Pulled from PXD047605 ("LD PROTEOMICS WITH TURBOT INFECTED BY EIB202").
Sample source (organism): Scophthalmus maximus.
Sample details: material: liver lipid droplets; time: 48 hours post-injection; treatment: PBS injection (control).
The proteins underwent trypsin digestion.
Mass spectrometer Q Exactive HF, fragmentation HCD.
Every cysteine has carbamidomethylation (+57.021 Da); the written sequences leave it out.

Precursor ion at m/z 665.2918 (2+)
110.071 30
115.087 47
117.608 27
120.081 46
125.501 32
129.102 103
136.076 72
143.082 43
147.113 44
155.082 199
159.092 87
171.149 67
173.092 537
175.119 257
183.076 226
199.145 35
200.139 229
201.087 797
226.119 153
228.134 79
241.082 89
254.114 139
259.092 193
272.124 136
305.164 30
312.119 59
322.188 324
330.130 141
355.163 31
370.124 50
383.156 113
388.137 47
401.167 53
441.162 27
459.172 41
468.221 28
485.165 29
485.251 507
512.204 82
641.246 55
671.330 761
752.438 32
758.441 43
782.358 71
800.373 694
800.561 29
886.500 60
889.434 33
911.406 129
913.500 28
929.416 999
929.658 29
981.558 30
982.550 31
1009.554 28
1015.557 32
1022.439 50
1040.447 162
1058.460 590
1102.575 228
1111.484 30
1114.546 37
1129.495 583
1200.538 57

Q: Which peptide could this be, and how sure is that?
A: EAAEEEWYFR (near certain)

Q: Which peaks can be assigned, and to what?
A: y6 at 929.416; b2 at 201.087; y4 at 671.330; y5 at 800.373; y7 at 1058.460; y8 at 1129.495; a2 at 173.092; y3 at 485.251; y2 at 322.188; y1 at 175.119; b2-H2O at 183.076; internal EE at 259.092; y7-H2O at 1040.447; internal AEE at 330.130; b3-H2O at 254.114; b3 at 272.124; y6-H2O at 911.406; b4-H2O at 383.156; internal EE-H2O at 241.082; Imm-W at 159.092; b5-H2O at 512.204; Imm-Y at 136.076; y5-H2O at 782.358; internal AEE-H2O at 312.119; y9 at 1200.538; b6-H2O at 641.246; b4 at 401.167; internal EEE-H2O at 370.124; internal AA-CO at 115.087; internal EEE at 388.137; Imm-F at 120.081; internal AA at 143.082; internal AEEE at 459.172; y2-NH3 at 305.164; y8-H2O at 1111.484; y3-NH3 at 468.221